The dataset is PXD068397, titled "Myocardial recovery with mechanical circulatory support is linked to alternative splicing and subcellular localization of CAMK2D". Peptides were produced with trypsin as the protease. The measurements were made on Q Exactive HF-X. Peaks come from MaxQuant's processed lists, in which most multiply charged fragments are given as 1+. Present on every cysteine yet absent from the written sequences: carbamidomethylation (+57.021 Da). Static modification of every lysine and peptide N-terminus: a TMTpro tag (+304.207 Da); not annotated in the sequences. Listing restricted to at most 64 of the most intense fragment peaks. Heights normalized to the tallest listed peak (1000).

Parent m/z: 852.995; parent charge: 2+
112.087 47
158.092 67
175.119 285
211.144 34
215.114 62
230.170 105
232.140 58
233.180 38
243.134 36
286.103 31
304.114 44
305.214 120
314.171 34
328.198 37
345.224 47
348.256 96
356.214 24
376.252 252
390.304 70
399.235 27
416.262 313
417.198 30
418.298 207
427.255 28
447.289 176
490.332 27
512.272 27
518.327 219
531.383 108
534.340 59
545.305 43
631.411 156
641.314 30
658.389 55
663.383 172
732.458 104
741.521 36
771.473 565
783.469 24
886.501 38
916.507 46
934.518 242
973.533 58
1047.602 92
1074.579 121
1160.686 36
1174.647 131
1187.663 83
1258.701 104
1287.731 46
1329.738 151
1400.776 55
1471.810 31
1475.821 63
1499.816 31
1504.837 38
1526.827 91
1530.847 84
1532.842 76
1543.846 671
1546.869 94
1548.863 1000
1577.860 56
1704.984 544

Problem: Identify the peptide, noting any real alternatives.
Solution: AAAITSDILEALGR
Assignment confidence: high

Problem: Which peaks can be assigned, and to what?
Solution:
  112.09 imm(R-NH3)
  158.09 y1-NH3+
  175.12 y1+
  215.11 y2-NH3+
  232.14 y2+
  243.13 internal LE
  286.10 internal TSD-H2O
  304.11 internal TSD
  305.21 tag ion
  314.17 internal LEA
  328.20 y3-NH3+
  345.22 y3+
  348.26 a1+
  376.25 b1+
  399.24 y4-NH3+
  416.26 y4+
  417.20 internal ITSD
  427.26 internal ILEA
  447.29 b2+
  490.33 a3+
  518.33 b3+
  545.31 y5+
  631.41 b4+
  658.39 y6+
  732.46 b5+
  771.47 y7+
  886.50 y8+
  916.51 b7-H2O+
  934.52 b7+
  973.53 y9+
  1047.60 b8+
  1074.58 y10+
  1160.69 b9+
  1187.66 y11+
  1258.70 y12+
  1329.74 y13+
  1704.98 parent+

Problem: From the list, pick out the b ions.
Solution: b1, b2, b3, b4, b5, b7, b8 and b9.

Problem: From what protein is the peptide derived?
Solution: Periostin (POSTN, Q15063), residues 252 to 265.

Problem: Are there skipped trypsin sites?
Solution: No missed sites.